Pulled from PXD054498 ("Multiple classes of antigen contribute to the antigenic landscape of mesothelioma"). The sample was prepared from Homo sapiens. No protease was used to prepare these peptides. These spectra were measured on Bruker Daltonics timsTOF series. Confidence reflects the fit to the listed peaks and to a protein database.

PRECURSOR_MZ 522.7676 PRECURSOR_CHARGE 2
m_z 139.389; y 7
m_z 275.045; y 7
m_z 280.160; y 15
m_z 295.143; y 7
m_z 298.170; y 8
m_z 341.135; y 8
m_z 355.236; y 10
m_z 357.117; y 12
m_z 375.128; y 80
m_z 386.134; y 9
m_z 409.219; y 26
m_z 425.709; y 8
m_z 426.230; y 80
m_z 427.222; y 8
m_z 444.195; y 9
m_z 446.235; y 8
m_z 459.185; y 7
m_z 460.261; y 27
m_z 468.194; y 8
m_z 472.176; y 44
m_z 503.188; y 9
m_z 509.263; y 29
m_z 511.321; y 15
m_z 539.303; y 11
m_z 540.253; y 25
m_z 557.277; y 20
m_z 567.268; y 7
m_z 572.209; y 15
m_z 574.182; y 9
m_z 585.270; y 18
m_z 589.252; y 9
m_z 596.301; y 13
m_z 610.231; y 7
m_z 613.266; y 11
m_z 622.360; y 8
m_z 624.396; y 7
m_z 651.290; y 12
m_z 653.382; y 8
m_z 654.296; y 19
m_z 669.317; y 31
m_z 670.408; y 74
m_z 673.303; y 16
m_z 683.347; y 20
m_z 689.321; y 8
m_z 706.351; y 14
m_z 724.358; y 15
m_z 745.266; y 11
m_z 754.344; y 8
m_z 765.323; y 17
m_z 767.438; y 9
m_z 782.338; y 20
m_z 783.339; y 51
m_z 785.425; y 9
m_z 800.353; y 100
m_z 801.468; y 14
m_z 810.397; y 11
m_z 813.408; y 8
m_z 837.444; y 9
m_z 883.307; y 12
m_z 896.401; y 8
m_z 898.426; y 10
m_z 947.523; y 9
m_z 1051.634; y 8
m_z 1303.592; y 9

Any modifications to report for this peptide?
No reportable modification.

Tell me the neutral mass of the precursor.
That works out to 1043.521 Da: (m/z − 1.00728) × 2.

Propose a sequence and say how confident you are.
{"NEMPISQLL": "near certain"}

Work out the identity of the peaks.
280.160  internal-PIS-H2O
298.170  internal-PIS
355.236  y3-H2O
357.117  b3-H2O
375.128  b3
426.230  internal-PISQ
460.261  y4
472.176  b4
557.277  a5
567.268  b5-H2O
585.270  b5
653.382  y6-NH3
654.296  b6-H2O
670.408  y6
782.338  b7-H2O
783.339  b7-NH3
800.353  b7
801.468  y7
896.401  b8-NH3

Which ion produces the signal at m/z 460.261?
m/z 460.261 is labelled y4, which refers to the last 4 residues (SQLL), charge 1+.

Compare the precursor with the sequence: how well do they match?
The expected m/z is 522.7733, making the error -11.0 ppm.

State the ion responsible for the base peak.
Assignment for m/z 800.353: b7, i.e. the first 7 residues (NEMPISQ), charge 1+.